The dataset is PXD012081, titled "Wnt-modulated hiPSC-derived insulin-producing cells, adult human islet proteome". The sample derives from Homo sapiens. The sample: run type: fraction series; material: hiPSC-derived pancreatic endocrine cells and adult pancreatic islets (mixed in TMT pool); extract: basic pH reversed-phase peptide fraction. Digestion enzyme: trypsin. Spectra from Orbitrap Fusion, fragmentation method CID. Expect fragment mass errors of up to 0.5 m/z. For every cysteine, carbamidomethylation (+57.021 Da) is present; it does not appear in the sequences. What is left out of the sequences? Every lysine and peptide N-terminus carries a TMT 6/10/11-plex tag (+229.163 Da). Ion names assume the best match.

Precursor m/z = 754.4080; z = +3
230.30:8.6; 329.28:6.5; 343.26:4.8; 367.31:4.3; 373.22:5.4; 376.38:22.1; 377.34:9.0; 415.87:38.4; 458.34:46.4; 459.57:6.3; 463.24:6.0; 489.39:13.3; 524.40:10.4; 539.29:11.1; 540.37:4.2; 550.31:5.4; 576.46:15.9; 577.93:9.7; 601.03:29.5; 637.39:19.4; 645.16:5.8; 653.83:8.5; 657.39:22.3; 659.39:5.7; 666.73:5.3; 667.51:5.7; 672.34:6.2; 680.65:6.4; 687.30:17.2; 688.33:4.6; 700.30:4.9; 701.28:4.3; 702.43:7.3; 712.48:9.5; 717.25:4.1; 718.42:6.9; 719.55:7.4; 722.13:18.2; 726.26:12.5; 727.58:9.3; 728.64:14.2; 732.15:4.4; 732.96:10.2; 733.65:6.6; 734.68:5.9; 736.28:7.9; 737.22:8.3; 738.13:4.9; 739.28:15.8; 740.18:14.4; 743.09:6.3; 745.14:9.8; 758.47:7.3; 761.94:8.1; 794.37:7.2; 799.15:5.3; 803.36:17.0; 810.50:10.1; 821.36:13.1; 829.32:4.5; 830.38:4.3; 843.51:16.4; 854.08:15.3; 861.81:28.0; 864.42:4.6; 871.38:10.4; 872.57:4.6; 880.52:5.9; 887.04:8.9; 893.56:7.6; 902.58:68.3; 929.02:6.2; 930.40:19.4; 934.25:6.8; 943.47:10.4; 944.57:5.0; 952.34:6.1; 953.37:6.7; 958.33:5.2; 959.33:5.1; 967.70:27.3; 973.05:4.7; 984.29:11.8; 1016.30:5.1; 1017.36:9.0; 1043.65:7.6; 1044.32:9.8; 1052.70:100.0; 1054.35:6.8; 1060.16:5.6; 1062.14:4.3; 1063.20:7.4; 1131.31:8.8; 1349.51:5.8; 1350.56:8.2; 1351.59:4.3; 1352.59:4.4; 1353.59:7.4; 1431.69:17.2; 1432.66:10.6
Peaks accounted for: 376.38 y1 +K, 489.39 y2 +L, 576.46 y3 +S, 739.28 y4 +Y, 810.50 y5 +A, 1431.69 y10, 902.58 y13(2+) +TRN[Deamidated], 343.26 b1 +I, 458.34 b2 +D, 415.87 b5(2+) +TRN[Deamidated], 726.26 b10(2+), 761.94 b11(2+) +A, 887.04 b13(2+) +YS, 943.47 b14(2+) +L, 1432.66 y10 13C
Interpretation: IDTRN[Deamidated]ELESYAYSLK, probability 0.98
Modifications: deamidation on N5
Theoretical neutral mass: 2260.1993 Da
Explained intensity: 27%
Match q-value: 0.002
Protein's organism: Homo sapiens
Neutral mass: 2260.202 Da
Order taken from the database: T3-N5, E6-Y10